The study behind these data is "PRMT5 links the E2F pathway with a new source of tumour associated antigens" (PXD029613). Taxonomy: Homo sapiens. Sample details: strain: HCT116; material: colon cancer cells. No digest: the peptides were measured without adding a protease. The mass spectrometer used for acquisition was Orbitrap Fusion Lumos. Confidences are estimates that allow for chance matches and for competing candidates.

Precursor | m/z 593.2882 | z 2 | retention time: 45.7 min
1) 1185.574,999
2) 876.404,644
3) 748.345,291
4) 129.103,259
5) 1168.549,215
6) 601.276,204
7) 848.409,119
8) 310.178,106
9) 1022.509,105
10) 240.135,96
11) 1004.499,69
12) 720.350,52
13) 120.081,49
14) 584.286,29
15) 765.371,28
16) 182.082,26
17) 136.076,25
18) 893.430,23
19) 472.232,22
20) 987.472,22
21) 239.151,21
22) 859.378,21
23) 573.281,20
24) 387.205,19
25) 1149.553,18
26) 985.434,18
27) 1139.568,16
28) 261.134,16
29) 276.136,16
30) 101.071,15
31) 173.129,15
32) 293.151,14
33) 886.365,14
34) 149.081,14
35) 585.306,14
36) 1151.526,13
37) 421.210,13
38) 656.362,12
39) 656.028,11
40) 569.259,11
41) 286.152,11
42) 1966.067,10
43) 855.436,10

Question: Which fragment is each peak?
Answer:
182.082  y1 +Y
310.178  y2 +K
585.306  y4 +FQ
286.152  b2 +RE
472.232  b3 +W
601.276  b4 +E
748.345  b5 +F
876.404  b6 +Q
1004.499  b7 +K
421.210  y3-NH3
859.378  b6-NH3
987.472  b7-NH3
573.281  a4
720.350  a5
848.409  a6
584.286  precursor-H2O++
1185.574  precursor
276.136  int. FQ
101.071  Imm-Q
120.081  Imm-F
136.076  Imm-Y

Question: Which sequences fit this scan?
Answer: {"REWEFQKY": 0.99}

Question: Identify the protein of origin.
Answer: E3 ubiquitin-protein ligase RBX1 (RBX1, P62877), residues 99 to 106.

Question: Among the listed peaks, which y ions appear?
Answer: y1, y2 and y4.